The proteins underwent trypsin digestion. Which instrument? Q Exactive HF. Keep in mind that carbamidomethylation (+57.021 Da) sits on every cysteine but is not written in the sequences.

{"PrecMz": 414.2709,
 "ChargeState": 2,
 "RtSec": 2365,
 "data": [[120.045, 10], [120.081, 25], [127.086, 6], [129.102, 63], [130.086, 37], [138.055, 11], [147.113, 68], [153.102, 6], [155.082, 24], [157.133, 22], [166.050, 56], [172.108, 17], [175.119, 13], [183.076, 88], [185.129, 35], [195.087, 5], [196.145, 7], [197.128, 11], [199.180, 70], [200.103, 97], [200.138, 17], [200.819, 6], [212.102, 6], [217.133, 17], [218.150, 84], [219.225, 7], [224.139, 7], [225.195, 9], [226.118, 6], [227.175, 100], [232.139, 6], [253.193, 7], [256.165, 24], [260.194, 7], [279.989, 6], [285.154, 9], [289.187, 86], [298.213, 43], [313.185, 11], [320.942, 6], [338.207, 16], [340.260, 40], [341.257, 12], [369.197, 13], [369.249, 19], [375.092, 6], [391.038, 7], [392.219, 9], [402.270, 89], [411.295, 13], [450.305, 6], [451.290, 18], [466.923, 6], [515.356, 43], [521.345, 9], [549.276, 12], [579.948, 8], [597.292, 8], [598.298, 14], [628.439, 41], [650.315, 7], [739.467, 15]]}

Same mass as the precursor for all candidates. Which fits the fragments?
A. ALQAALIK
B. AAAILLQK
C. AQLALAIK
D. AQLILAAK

D
Matched b and y ions by option: 5 for A, 1 for B, 6 for C and 8 for D.

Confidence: near certain
What each peak is: 129.102 [y1-H2O] | 130.086 [y1-NH3] | 147.113 [y1] | 157.133 [int LA-CO] | 172.108 [a2] | 183.076 [b2-NH3] | 185.129 [int LA] | 199.180 [int LI-CO] | 200.103 [b2] | 200.138 [y2-H2O] | 218.150 [y2] | 227.175 [int LI] | 256.165 [int LAA] | 289.187 [y3] | 298.213 [int ILA] | 313.185 [b3] | 340.260 [int LIL] | 369.249 [int ILAA] | 402.270 [y4] | 411.295 [int LILA] | 515.356 [y5] | 521.345 [b5-H2O] | 628.439 [y6] | 739.467 [y7-NH3]